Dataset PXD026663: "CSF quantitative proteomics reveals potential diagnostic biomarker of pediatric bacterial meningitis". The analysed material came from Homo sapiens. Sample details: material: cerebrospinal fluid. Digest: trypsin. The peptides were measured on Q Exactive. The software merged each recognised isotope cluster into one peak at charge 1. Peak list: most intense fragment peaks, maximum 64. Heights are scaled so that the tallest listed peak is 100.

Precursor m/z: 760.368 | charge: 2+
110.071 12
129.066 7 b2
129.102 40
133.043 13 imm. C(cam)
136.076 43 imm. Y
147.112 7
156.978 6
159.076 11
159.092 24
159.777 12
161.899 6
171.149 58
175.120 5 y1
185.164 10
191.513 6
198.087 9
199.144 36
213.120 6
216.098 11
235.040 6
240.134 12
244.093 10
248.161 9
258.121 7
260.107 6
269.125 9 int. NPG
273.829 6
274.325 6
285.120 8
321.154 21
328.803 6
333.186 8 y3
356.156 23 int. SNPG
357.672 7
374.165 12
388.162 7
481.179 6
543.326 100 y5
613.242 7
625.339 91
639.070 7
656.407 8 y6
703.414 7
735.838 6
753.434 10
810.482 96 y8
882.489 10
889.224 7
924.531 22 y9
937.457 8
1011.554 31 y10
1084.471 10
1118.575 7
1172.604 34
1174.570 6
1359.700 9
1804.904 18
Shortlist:
1. GAGYC(cam)SNPGIPIGTR - 0.99
Modifications: carbamidomethylation on C5
Elemental formula: C64H102N20O21S
Calculated mass: 1518.7249 Da
Share of listed intensity explained: 37%
Cleavages seen: 8 of 14
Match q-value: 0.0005
Protein match: Complement factor B (CFB, P00751)
Position in protein: 161-175
Precursor neutral mass: 1518.721 Da
Order not shown by the fragments: G1-A2, G3-C5, P8-G9, P11-I12, G13-T14